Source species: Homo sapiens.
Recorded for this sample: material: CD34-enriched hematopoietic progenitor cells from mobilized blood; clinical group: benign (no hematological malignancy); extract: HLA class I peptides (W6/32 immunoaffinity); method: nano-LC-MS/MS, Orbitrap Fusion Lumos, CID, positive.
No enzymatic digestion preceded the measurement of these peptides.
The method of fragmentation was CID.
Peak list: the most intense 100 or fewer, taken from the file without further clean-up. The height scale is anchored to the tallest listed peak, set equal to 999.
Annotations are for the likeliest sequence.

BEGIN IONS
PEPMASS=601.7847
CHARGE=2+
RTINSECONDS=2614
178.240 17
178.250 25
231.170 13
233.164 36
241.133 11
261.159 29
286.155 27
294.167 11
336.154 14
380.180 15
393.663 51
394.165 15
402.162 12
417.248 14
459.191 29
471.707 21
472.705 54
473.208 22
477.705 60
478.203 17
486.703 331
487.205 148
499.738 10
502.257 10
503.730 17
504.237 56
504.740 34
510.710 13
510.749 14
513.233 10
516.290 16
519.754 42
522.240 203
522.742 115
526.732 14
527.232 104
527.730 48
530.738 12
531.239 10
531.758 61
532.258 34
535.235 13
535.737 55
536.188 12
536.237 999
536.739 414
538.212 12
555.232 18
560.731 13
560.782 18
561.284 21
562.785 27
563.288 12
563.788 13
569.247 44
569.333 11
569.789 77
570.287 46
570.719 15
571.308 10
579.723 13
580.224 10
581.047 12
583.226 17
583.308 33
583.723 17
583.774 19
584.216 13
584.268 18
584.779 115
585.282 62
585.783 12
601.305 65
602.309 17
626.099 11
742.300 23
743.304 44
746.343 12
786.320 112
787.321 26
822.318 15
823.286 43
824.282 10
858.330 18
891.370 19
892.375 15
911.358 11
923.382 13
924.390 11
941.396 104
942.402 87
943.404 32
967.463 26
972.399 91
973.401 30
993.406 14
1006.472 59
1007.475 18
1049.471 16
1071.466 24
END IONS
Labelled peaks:
* 536.237 = b8^2
* 536.739 = b8^2 iso1
* 486.703 = b7^2
* 487.205 = b7^2 iso1
* 786.320 = b6
* 527.232 = b8-H2O^2
* 972.399 = b7
* 569.789 = precursor-CH4SO^2
* 393.663 = b6^2
* 527.730 = b8-H2O^2 iso1
* 570.287 = precursor-CH4SO^2 iso1
* 973.401 = b7 iso1
* 286.155 = int(WV)
* 787.321 = b6 iso1
* 1071.466 = b8
* 1007.475 = b8-CH4SO
* 394.165 = b6^2 iso1
* 417.248 = y3
* 231.170 = y2
* 294.167 = b2
Rank 1: HRTEM[Oxidation]DWVL - 0.99
Molecular formula: C52H79N15O16S
Calculated mass: 1201.5550 Da
Bond coverage: 4 of 8
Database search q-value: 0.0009
Protein: Heterogeneous nuclear ribonucleoprotein F (HNRNPF, P52597)
Order taken from the database: H1-R2, T3-D6